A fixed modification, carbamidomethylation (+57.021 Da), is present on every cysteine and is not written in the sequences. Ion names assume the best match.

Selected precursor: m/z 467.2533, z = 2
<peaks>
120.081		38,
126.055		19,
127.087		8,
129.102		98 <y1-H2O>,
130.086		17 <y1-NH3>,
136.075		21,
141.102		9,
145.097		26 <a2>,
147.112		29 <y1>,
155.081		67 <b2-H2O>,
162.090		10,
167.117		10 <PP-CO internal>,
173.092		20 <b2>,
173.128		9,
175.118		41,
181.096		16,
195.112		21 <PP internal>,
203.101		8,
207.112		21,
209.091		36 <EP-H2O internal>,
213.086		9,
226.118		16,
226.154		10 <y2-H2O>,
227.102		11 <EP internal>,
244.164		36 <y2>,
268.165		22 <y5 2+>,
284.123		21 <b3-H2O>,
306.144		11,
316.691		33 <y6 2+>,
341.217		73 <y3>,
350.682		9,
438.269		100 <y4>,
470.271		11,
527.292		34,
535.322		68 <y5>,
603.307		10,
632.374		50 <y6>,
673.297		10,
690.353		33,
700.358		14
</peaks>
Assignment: ATEPPPPPK
Reliability: secure, 99%
Modified residues: none
Formula: C43H68N10O13
Precursor mass error: -5.0 ppm
Cleavages seen: 7 of 8
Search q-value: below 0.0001
Taxon: Mus musculus
Measured neutral mass: 932.492 Da
Stretches of unproven order: A1-T2

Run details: Biological source: Mus musculus. Experimental condition: material: male germ cells; fraction: fraction 1. Cleaved with trypsin. Instrument: Q Exactive HF; fragmentation: HCD.